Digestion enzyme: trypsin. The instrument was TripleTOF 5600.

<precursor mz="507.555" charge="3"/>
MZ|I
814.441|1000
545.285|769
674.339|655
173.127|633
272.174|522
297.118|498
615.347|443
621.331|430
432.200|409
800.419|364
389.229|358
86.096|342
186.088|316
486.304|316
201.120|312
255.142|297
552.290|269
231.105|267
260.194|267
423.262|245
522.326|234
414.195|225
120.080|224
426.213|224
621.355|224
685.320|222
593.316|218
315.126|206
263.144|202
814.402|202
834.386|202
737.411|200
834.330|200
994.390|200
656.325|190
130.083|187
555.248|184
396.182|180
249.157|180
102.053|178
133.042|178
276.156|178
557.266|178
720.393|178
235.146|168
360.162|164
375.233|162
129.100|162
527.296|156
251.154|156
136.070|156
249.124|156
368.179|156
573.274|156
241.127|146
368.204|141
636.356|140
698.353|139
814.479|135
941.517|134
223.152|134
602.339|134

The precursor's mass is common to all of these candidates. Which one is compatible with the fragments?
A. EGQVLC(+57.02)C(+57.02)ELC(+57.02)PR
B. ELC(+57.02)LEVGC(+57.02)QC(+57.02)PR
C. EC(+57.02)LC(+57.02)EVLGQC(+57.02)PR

EGQVLC(+57.02)C(+57.02)ELC(+57.02)PR, choice A.

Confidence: fairly high, 90%
Interpreted peaks:
- 86.096: L/I immonium
- 133.042: C(cam) immonium
- 255.142: y2-NH3
- 272.174: y2
- 297.118: b3-H2O
- 315.126: b3
- 396.182: b4-H2O
- 414.195: b4
- 432.200: y3
- 545.285: y4
- 656.325: y5-H2O
- 674.339: y5
- 994.390: y7